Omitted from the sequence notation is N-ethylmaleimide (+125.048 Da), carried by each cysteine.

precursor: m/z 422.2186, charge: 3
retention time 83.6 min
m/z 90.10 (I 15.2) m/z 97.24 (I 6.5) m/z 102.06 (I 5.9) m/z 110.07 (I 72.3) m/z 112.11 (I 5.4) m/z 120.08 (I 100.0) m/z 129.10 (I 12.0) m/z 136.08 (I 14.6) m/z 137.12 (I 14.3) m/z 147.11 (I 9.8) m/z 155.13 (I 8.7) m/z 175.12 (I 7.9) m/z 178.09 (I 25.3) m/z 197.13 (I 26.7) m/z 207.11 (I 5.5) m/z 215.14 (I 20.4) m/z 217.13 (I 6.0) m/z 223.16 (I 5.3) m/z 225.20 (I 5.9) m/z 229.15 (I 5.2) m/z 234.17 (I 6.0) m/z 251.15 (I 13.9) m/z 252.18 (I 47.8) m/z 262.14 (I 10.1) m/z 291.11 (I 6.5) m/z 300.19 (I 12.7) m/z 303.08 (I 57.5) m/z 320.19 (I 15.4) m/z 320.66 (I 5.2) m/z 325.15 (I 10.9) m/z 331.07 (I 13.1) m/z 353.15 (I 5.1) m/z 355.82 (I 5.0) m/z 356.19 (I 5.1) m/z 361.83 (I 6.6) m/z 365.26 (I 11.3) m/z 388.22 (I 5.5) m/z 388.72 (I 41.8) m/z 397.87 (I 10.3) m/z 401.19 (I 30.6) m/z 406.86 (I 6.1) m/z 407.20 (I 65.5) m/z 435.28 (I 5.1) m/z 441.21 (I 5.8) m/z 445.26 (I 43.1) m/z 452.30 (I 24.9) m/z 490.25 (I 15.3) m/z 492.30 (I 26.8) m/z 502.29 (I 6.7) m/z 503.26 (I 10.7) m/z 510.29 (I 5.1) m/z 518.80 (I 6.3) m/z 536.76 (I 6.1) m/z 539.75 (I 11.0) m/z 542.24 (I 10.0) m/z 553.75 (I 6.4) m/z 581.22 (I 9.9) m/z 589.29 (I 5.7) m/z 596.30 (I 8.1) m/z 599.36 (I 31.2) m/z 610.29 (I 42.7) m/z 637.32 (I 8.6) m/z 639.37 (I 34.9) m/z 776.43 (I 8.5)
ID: CFLHFGNR(+10)K(+8)
Probability correct: 99%
Theoretical neutral mass: 1263.6302 Da
Mass error: +3.0 ppm
Share of listed intensity explained: 34%
Cleavages seen: 7 of 8
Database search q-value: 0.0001
Protein: LD30155p (lost, Q9VN21)
Position in protein: 422-430
Order not shown by the fragments: N7-R8
Interpreted peaks:
m/z 90.10 (I 15.2) [?] m/z 97.24 (I 6.5) [?] m/z 102.06 (I 5.9) [?] m/z 110.07 (I 72.3) [H immonium] m/z 112.11 (I 5.4) [?] m/z 120.08 (I 100.0) [F immonium] m/z 129.10 (I 12.0) [?] m/z 136.08 (I 14.6) [?] m/z 137.12 (I 14.3) [y1-H2O] m/z 147.11 (I 9.8) [?] m/z 155.13 (I 8.7) [y1] m/z 175.12 (I 7.9) [?] m/z 178.09 (I 25.3) [?] m/z 197.13 (I 26.7) [?] m/z 207.11 (I 5.5) [?] m/z 215.14 (I 20.4) [?] m/z 217.13 (I 6.0) [?] m/z 223.16 (I 5.3) [?] m/z 225.20 (I 5.9) [?] m/z 229.15 (I 5.2) [?] m/z 234.17 (I 6.0) [?] m/z 251.15 (I 13.9) [?] m/z 252.18 (I 47.8) [?] m/z 262.14 (I 10.1) [?] m/z 291.11 (I 6.5) [?] m/z 300.19 (I 12.7) [?] m/z 303.08 (I 57.5) [?] m/z 320.19 (I 15.4) [y5++] m/z 320.66 (I 5.2) [?] m/z 325.15 (I 10.9) [?] m/z 331.07 (I 13.1) [?] m/z 353.15 (I 5.1) [?] m/z 355.82 (I 5.0) [?] m/z 356.19 (I 5.1) [?] m/z 361.83 (I 6.6) [?] m/z 365.26 (I 11.3) [?] m/z 388.22 (I 5.5) [?] m/z 388.72 (I 41.8) [y6++] m/z 397.87 (I 10.3) [?] m/z 401.19 (I 30.6) [?] m/z 406.86 (I 6.1) [?] m/z 407.20 (I 65.5) [?] m/z 435.28 (I 5.1) [y3] m/z 441.21 (I 5.8) [?] m/z 445.26 (I 43.1) [y7++] m/z 452.30 (I 24.9) [?] m/z 490.25 (I 15.3) [?] m/z 492.30 (I 26.8) [y4] m/z 502.29 (I 6.7) [?] m/z 503.26 (I 10.7) [?] m/z 510.29 (I 5.1) [?] m/z 518.80 (I 6.3) [y8++] m/z 536.76 (I 6.1) [?] m/z 539.75 (I 11.0) [?] m/z 542.24 (I 10.0) [?] m/z 553.75 (I 6.4) [?] m/z 581.22 (I 9.9) [?] m/z 589.29 (I 5.7) [?] m/z 596.30 (I 8.1) [?] m/z 599.36 (I 31.2) [?] m/z 610.29 (I 42.7) [?] m/z 637.32 (I 8.6) [?] m/z 639.37 (I 34.9) [y5] m/z 776.43 (I 8.5) [y6]

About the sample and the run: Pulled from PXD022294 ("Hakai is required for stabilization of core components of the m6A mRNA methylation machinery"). Taxon: Drosophila melanogaster. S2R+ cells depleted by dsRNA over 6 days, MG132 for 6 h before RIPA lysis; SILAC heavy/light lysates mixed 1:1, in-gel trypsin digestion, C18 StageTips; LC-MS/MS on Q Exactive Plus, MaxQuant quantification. Sample conditions: strain: S2R+; material: cells; silac mix: Hakai knockdown (heavy) vs lacZ control knockdown (light), forward. Proteolysis: trypsin. Peptides were fragmented with HCD and the spectra were recorded on Q Exactive Plus.